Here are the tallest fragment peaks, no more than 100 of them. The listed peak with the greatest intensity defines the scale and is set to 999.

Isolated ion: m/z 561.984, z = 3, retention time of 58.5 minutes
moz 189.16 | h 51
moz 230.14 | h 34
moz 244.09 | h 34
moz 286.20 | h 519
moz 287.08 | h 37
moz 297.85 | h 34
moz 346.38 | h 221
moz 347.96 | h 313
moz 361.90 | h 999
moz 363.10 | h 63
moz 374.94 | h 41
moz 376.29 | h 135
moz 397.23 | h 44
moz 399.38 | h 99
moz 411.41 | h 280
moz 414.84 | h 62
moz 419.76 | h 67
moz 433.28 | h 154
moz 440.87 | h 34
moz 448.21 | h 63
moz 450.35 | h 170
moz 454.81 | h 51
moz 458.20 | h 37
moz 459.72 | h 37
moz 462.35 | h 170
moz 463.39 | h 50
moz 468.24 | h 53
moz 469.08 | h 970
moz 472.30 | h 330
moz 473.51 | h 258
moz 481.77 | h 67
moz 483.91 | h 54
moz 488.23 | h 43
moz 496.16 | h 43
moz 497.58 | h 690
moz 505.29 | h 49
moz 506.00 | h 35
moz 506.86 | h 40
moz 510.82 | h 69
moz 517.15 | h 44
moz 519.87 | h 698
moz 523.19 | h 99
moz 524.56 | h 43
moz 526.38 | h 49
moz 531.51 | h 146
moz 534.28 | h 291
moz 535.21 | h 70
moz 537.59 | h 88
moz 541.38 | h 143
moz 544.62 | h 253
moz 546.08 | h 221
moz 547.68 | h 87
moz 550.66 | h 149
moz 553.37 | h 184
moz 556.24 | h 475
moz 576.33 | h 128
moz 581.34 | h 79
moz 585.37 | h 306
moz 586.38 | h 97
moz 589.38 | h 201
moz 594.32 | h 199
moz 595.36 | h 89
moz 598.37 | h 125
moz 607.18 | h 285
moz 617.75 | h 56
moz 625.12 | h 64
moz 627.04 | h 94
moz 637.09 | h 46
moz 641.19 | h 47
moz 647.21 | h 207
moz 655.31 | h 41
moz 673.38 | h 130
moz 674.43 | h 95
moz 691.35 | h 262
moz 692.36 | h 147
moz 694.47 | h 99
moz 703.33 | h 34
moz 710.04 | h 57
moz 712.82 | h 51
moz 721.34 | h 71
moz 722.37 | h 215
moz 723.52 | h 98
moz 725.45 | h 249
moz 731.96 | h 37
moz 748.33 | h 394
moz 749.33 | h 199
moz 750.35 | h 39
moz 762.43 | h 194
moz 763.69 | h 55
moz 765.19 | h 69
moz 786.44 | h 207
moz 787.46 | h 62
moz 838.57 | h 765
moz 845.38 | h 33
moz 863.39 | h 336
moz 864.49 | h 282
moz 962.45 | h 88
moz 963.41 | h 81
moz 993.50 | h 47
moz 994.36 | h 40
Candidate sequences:
1. (tmt)-LELHVDGPPPRPQ (99%)
Modified residues: a TMT 6/10/11-plex tag on the N-terminus
Molecular formula: C73[13C]4H123N20[15N]O21
Share of listed intensity explained: 44%
Bonds covered: 8 of 12
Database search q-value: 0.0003
Protein match: Alpha-1B-glycoprotein (A1BG, P04217)
Taxon: Homo sapiens
Precursor neutral mass: 1682.930 Da
Peptide ends: one end was not made by the enzyme
Order not fixed by the main ion series: L1-E2, P9-R11, P12-Q13
What each peak is: 244.09 is y2 | 594.32 is y5 | 691.35 is y6 | 346.38 is y6^2 | 748.33 is y7 | 863.39 is y8 | 962.45 is y9 | 481.77 is y9^2 | 472.30 is b2 | 585.37 is b3 | 722.37 is b4 | 361.90 is b4^2 | 411.41 is b5^2 | 469.08 is b6^2 | 993.50 is b7 | 497.58 is b7^2 | 546.08 is b8^2 | 576.33 is y5-18 | 541.38 is y10-18^2 | 556.24 is precursor-18^3 | 586.38 is b3+i | 595.36 is y5+i | 692.36 is y6+i | 723.52 is b4+i | 749.33 is y7+i

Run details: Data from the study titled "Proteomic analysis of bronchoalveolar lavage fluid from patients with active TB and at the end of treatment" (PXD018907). Species: Homo sapiens. Conditions of this sample: material: bronchoalveolar lavage fluid supernatant; mixed groups: active TB pretreatment and end of treatment in one TMT set; extract: albumin and IgG depleted, C18 StageTip fractionated peptides; fraction: fraction 3. Cleaved with trypsin. Acquisition details: instrument Orbitrap Fusion Lumos, fragmentation CID. Fragment masses are of low resolution, good to about 0.5 m/z.